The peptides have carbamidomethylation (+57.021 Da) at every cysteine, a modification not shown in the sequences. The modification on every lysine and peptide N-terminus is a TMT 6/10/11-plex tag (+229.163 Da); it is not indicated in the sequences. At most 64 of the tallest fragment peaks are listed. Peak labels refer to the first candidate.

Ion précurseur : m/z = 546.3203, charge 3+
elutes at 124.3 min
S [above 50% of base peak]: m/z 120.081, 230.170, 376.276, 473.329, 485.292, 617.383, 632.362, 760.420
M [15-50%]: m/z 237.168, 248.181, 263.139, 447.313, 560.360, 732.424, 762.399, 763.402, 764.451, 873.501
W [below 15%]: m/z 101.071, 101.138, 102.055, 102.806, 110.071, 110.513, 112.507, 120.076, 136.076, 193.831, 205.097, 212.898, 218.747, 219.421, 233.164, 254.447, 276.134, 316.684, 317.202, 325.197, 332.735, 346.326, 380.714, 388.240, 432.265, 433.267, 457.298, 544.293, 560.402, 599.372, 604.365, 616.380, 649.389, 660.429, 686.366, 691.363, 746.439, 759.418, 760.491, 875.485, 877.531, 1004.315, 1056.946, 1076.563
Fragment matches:
101.071,imm(Q)
120.081,imm(F)
205.097,internal-FG
230.170,whole tag
237.168,y2++
276.134,internal-FQ
317.202,b1
376.276,y1
457.298,a3
473.329,y2
485.292,b3
560.360,y3
599.372,y4-H2O
604.365,a4
617.383,y4
632.362,b4
732.424,a5
746.439,y5-H2O
760.420,b5
764.451,y5
873.501,b6
877.531,y6
Shortlist:
1) SPAFQLFGSPK, almost certain
Elemental formula: C72[13C]8H123N15[15N]2O19 | Intensity explained: 70% | Backbone bonds with an ion: 9 of 10 | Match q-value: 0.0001 | Protein: Lactotransferrin (LTF, A0ABI7ZHK1) | Organism: Felis catus | Order not shown by the fragments: P2-A3

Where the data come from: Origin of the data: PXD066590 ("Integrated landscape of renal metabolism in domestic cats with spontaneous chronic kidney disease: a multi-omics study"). Organism: Felis catus. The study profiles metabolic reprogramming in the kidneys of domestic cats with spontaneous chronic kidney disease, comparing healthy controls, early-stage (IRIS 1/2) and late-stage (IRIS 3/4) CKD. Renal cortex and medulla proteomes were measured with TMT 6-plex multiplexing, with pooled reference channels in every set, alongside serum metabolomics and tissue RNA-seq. Tissue bead-beaten in RIPA, spiked with beta-lactoglobulin, reduced, alkylated, acetone precipitated, trypsin/Lys-C digested, TMT 6-plex labelled, pooled, RP and SCX cleaned; nanoLC-MS/MS on Orbitrap Fusion Lumos, three injections per TMT set. Conditions of this sample: material: kidney medulla. Protease used: trypsin. Source instrument: Orbitrap Fusion Lumos.